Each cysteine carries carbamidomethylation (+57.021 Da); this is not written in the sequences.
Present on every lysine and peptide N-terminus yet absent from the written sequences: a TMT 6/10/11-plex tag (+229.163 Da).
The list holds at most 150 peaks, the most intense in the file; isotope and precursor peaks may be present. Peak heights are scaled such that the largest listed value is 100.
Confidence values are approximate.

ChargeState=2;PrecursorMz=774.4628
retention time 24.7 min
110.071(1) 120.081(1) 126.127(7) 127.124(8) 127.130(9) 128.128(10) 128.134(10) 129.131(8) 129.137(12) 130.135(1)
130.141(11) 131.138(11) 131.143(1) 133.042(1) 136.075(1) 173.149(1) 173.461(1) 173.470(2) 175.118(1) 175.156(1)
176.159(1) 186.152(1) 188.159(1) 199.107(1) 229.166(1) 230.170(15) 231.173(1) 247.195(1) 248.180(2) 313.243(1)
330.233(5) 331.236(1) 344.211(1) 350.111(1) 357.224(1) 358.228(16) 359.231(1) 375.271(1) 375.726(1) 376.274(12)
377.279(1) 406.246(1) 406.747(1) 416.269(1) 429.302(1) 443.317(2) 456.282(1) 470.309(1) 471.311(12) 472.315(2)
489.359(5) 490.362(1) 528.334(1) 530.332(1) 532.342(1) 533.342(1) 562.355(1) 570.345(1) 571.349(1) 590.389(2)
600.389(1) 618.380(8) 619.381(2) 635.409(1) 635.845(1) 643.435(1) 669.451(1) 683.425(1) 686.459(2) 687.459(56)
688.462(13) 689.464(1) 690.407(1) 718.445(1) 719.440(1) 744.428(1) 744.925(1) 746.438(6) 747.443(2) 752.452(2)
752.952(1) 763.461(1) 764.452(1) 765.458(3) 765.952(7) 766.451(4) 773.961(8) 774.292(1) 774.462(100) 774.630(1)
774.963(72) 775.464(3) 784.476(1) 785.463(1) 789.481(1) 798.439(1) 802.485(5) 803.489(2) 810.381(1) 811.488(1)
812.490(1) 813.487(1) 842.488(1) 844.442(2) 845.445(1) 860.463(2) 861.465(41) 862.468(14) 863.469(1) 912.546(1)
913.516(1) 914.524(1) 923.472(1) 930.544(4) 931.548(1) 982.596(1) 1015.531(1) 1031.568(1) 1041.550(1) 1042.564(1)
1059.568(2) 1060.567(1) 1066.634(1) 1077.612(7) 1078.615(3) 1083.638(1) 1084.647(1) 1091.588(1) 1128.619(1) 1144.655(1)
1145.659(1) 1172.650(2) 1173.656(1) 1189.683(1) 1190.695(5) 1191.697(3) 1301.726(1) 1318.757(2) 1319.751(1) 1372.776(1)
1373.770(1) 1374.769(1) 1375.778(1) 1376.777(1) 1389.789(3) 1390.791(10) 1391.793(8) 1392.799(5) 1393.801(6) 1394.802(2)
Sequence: QLFQDPTLK
Estimated confidence: near certain, 99%
Theoretical neutral mass: 1546.9125 Da; Mass error: -0.9 ppm; Intensity explained: 84%; Bonds covered: 7 of 8; From protein: isopentenyl-diphosphate Delta-isomerase (CTHT_0033420, G0S5S2); Species: Chaetomium thermophilum; Residues whose order the peaks leave open: P6-T7
Fragment annotation:
774.462	prec^2
774.963	prec^2+i
687.459	y4
861.465	b5
358.228	b1
230.170	cleaved tag
862.468	b5+i
688.462	y4+i
129.137	reporter ion
376.274	y1
471.311	b2
131.138	reporter ion
130.141	reporter ion
128.134	reporter ion
128.128	reporter ion
127.130	reporter ion
127.124	reporter ion
129.131	reporter ion
618.380	b3
126.127	reporter ion
1077.612	y7
765.952	prec-NH3^2
746.438	b4
802.485	y5
1190.695	y8
330.233	a1
489.359	y2
930.544	y6
766.451	prec-NH3^2+i
1191.697	y8+i
765.458	prec-H2O^2
775.464	prec^2+2i
1078.615	y7+i
443.317	a2
1172.650	b8
1059.568	b7
747.443	b4+i
844.442	b5-NH3
590.389	a3
619.381	b3+i
472.315	b2+i
803.489	y5+i
931.548	y6+i
913.516	y6-NH3
377.279	y1+i
718.445	a4
359.231	b1+i
1173.656	b8+i
669.451	y4-H2O
1060.567	b7+i
120.081	imm F
1144.655	a8
231.173	cleaved tag+i
130.135	reporter ion
490.362	y2+i
863.469	b5+2i
1031.568	a7
914.524	y6-NH3+i
1145.659	a8+i
785.463	y5-NH3
845.445	b5-NH3+i
131.143	reporter ion
784.476	y5-H2O
199.107	internal-PT
689.464	y4+2i
1041.550	b7-H2O
331.236	a1+i

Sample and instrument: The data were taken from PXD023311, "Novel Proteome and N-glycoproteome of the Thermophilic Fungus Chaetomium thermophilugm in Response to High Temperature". Organism(s): Thermochaetoides thermophila. Sample details: strain: CGMCC 3.17990; material: mycelium; medium: CCM medium; time: 3 days growth; temperature: 30, 50 and 55 °C mixed in one TMT set; fraction: 12. The digest was prepared with trypsin. Which instrument and fragmentation? Q Exactive Plus and HCD.